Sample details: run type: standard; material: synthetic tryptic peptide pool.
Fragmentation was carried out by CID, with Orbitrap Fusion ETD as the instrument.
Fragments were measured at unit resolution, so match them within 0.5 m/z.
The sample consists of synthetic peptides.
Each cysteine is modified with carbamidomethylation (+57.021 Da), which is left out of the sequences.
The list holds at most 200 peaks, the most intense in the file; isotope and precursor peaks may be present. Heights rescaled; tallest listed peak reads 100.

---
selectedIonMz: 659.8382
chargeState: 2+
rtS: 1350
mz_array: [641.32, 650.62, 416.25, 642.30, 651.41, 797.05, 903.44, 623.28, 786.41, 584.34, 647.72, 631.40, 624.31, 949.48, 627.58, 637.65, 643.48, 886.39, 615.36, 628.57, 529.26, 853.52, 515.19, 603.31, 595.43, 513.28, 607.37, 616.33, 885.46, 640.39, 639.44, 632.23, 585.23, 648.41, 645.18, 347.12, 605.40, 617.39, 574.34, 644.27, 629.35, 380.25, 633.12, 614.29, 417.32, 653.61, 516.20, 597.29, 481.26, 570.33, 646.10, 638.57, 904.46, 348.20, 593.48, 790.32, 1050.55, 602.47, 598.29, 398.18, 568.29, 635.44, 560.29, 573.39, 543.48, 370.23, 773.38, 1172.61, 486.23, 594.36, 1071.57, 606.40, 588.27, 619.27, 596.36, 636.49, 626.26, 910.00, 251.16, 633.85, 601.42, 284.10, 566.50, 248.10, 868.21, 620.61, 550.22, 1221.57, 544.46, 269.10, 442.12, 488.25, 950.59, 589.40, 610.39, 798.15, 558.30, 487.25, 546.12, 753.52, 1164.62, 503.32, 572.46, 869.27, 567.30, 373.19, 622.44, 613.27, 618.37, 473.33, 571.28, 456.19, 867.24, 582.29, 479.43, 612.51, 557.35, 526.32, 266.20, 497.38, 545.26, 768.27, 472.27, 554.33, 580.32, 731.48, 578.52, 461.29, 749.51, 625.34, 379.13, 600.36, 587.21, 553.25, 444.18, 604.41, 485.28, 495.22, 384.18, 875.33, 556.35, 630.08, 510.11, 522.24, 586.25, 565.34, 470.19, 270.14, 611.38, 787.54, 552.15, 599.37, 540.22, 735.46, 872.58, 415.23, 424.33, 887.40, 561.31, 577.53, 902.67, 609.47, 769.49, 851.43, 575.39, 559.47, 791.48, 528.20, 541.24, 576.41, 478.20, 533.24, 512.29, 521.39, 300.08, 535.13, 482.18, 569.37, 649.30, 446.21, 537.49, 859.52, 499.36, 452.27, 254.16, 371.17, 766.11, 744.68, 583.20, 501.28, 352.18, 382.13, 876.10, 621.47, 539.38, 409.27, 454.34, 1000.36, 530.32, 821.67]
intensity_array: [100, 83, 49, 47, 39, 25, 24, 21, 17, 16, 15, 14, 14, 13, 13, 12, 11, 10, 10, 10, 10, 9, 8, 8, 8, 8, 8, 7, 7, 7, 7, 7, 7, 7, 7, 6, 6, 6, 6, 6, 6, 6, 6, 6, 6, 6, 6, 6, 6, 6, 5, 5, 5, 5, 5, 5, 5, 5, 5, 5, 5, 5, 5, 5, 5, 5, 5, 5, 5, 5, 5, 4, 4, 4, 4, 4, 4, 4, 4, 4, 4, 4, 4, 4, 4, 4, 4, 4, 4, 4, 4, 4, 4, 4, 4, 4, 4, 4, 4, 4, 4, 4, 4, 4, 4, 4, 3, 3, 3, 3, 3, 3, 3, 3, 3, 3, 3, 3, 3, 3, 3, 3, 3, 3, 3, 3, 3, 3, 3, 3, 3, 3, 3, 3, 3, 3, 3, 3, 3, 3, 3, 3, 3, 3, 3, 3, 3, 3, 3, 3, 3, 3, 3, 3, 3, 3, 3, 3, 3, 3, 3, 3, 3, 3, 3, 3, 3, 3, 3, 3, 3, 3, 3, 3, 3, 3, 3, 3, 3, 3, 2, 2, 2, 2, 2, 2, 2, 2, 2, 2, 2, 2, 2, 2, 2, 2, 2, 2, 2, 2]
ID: PGNTYEQIPATK
Posterior probability: 99%
Modified residues: none
Formula: C58H91N15O20
Precursor mass error: +4.1 ppm
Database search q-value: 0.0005
Identified fragments: 650.62 prec-H2O(2+) | 416.25 y4 | 903.44 b8 | 786.41 y7 | 949.48 y8 | 886.39 b8-NH3 | 529.26 y5 | 515.19 b5-H2O | 417.32 y4+i | 904.46 b8+i | 790.32 b7 | 1050.55 y9 | 370.23 b4 | 1172.61 b11 | 1071.57 b10 | 248.10 y2 | 1221.57 y11 | 269.10 b3 | 950.59 y8+i | 787.54 y7+i | 887.40 b8-NH3+i | 791.48 b7+i | 533.24 b5 | 352.18 b4-H2O | 530.32 y5+i